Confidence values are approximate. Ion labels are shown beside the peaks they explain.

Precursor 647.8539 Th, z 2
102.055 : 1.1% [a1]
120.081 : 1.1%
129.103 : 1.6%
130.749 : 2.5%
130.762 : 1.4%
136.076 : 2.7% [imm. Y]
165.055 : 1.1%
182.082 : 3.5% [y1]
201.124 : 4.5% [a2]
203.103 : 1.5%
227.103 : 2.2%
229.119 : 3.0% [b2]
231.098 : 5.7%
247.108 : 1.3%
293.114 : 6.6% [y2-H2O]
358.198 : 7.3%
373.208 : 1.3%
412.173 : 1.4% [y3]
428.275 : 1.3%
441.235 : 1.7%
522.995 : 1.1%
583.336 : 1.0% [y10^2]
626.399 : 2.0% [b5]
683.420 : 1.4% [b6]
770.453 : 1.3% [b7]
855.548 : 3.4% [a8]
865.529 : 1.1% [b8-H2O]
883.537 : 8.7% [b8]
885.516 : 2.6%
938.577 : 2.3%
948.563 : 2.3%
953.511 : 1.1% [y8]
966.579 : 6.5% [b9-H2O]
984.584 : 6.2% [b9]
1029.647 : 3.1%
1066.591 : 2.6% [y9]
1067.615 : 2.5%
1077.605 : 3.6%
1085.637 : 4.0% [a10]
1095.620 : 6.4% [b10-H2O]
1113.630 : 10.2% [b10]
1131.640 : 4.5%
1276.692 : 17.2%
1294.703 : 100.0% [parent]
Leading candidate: EVIRKGSITEY (prob. 99%)
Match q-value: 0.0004; Source protein: BCL2/adenovirus E1B 19 kDa protein-interacting protein 2 (BNIP2, Q12982); Protein's organism: Homo sapiens; Neutral mass: 1293.693 Da; Stretches of unproven order: R4-K5

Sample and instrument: The sample is from Homo sapiens. Experimental condition: material: xenograft tumor from NSG mouse; clinical group: acute myeloid leukemia; extract: MHC class I peptides. The spectra come from peptides that were not subjected to protease digestion. The peptides were measured on Q Exactive HF.